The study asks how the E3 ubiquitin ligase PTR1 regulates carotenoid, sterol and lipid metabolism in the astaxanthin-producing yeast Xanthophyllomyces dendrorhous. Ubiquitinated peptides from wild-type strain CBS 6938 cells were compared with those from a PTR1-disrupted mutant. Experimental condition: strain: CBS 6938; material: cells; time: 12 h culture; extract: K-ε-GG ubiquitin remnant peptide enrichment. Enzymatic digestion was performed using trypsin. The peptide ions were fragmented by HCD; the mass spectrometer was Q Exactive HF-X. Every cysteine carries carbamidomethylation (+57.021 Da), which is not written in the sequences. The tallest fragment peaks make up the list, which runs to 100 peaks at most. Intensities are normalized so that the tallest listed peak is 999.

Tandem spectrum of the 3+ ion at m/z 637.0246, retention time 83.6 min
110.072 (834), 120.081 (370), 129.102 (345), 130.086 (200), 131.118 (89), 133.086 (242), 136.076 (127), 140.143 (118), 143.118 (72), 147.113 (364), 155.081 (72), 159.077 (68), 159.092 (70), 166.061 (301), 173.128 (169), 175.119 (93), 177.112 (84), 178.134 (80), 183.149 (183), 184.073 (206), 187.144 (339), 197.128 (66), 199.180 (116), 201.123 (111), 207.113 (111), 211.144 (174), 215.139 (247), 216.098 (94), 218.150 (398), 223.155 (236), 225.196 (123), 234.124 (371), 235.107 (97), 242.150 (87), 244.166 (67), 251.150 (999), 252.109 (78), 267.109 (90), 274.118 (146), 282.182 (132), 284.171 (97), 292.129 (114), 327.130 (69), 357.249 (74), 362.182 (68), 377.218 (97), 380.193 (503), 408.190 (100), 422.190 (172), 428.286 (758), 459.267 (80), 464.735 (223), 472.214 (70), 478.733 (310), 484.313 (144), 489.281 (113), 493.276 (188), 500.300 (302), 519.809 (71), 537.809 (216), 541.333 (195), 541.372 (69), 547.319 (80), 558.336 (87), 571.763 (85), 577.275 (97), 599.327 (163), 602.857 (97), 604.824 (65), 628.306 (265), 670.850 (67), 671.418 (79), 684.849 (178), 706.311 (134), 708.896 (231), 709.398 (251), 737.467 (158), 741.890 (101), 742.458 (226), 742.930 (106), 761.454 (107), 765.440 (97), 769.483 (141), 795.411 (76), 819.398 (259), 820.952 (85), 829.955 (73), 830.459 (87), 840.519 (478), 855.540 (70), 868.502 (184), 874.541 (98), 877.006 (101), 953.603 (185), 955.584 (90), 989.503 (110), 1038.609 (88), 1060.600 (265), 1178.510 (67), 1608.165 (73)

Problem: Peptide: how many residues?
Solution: Its length is 17 residues.

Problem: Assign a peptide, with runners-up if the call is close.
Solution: LHELPDNHLADILPLAK
Confidence in the match: very strong
Close rivals: none

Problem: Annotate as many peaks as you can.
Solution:
147.113	y1
218.150	y2
428.286	y4
541.372	y5
769.483	y7
840.519	y8
953.603	y9
602.857	y11^2+
708.896	y13^2+
765.440	y14^2+
829.955	y15^2+
599.327	y16^3+
251.150	b2
380.193	b3
493.276	b4
819.398	b7
478.733	b8^2+
628.306	b11^2+
684.849	b12^2+
129.102	y1-18
130.086	y1-17
201.123	y2-17
820.952	y15-18^2+
362.182	b3-18
223.155	a2
183.149	LP-28 internal
211.144	LP internal
252.109	NH internal
267.109	HE internal
282.182	PLA internal
327.130	PDN internal
577.275	PDNHL internal
110.072	immonium H
709.398	y13^2+ M+1
830.459	y15^2+ M+1